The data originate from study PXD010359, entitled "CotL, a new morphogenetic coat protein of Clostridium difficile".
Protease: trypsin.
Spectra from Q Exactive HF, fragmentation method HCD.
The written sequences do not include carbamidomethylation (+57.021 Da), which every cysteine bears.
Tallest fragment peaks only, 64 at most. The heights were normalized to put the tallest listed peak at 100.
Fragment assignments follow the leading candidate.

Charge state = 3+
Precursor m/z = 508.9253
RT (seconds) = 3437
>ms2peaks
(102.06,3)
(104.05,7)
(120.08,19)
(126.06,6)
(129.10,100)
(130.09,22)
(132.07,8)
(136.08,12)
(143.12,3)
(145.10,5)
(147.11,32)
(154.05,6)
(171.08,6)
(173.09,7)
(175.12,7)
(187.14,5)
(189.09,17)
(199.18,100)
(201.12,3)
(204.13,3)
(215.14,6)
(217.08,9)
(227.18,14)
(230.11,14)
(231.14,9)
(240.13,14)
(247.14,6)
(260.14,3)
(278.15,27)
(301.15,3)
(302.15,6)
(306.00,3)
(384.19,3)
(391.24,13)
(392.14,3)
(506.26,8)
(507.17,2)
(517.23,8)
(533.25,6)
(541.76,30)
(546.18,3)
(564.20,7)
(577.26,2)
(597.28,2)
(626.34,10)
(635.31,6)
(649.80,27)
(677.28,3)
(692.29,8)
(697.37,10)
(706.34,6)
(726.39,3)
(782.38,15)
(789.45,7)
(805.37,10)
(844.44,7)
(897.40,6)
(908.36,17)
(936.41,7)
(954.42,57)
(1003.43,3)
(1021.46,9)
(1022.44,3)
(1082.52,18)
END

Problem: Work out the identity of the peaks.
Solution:
mz,ion
147.11,y1 +K
278.15,y2 +M
391.24,y3 +I
506.26,y4 +D
635.31,y5 +E
782.38,y6 +F
897.40,y7 +D
954.42,y8 +G
1082.52,y9 +K
541.76,y9++
649.80,y11++ +SE
706.34,y12++ +I
227.18,b2 +LI
129.10,y1-H2O
130.09,y1-NH3
260.14,y2-H2O
936.41,y8-H2O
533.25,y9-NH3++
597.28,y10-H2O++
199.18,a2
189.09,int. SE-CO
201.12,int. IS
217.08,int. SE
301.15,int. KGD
392.14,int. DFE
507.17,int. DFED
102.06,imm(E)
104.05,imm(M)
120.08,imm(F)

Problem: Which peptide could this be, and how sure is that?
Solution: LISEKGDFEDIMK (0.99)

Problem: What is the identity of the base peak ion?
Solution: m/z 199.18 represents a2, namely the first 2 residues (LI), charge 1+, minus CO.